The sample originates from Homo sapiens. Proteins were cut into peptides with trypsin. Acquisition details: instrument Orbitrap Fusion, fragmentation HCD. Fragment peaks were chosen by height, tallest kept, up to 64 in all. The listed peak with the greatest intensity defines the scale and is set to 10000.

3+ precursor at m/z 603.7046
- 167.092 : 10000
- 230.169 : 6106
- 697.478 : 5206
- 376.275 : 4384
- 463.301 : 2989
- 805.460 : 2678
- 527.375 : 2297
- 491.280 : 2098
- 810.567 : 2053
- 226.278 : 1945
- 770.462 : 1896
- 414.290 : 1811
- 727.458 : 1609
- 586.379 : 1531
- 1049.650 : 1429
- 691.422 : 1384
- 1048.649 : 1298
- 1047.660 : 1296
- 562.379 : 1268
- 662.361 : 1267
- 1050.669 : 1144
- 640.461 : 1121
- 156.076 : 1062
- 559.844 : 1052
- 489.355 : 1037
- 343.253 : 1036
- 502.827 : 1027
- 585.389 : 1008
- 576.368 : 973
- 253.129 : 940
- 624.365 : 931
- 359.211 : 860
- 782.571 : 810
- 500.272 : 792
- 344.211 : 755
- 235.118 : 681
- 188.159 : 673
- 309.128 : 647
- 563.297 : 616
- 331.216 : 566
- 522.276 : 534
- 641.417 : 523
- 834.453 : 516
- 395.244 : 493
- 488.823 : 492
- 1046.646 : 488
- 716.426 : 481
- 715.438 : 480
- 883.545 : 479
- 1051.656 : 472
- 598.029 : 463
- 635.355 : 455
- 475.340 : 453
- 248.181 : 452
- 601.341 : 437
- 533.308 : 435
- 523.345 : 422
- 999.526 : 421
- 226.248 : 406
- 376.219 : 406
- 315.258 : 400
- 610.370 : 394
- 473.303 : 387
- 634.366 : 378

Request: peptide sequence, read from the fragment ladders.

Precursor m/z = 603.7046, charge = 3+, neutral mass = 1808.092 Da.

y ions read from the C-terminal end; the starting point is water plus a proton (19.018):
y1 376.275: +357.257 = K(+229.16)
y2 463.301: +87.026 = S
y3 562.379: +99.078 = V
y4 691.422: +129.043 = E
y5 805.460: +114.038 = N
y6 999.526: +194.066 = H(+57.02)
Remainder from the last y ion to MH+: 809.57 = a stretch of undetermined residues

b ions read from the N-terminal end; the starting point is a proton (1.007):
b1 343.253: +342.246 = L/I with the terminal +229.16
b2 414.290: +71.037 = A
b3 527.375: +113.085 = L/I
b4 640.461: +113.086 = L/I
b5 697.478: +57.017 = G
b6 810.567: +113.089 = L/I

With a calculated mass of 1808.093 Da, [TMT6plex]-LAILGIH[Carbamidomethyl]NEVSK[TMT6plex] is the matched peptide. The steps do not tell L from I, so the letters chosen there are not shown by the ladders.

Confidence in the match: 0.90
Matched peaks:
376.28	y1
463.30	y2
562.38	y3
691.42	y4
805.46	y5
999.53	y6
500.27	y6^2
343.25	b1
414.29	b2
527.38	b3
640.46	b4
697.48	b5
810.57	b6
502.83	b7^2
559.84	b8^2
624.37	b9^2
315.26	a1
782.57	a6
598.03	precursor-NH3^3
230.17	tag ion